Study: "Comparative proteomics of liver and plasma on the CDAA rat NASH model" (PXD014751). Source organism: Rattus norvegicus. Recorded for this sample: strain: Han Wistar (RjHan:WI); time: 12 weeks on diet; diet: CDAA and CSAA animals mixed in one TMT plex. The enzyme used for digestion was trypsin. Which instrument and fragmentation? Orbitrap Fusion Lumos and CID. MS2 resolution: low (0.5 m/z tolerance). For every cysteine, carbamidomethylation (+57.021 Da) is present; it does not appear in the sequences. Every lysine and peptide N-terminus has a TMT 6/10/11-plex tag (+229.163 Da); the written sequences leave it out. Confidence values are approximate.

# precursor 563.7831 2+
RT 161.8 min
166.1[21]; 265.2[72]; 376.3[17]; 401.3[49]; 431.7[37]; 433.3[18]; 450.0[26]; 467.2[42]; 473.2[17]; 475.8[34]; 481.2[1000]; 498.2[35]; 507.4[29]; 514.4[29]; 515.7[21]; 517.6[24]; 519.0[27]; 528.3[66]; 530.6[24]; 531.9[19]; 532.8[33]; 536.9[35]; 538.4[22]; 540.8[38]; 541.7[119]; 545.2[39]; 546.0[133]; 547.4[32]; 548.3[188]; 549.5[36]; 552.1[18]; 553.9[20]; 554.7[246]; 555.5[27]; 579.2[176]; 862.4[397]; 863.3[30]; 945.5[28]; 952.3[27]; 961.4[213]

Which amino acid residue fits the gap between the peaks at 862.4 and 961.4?
The peaks are 99.0 apart, matching valine (V) with residue mass 99.1.

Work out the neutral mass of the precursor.
1125.552 Da, calculated as (m/z − 1.00728) × 2.

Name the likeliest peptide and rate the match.
YGEPGEVF
Match confidence: firm

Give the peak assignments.
y1 166.1
y2 265.2
y5 548.3
y5 iso1 549.5
precursor-18(2+) 554.7
b3 579.2
b6 862.4
b6 iso1 863.3
b7 961.4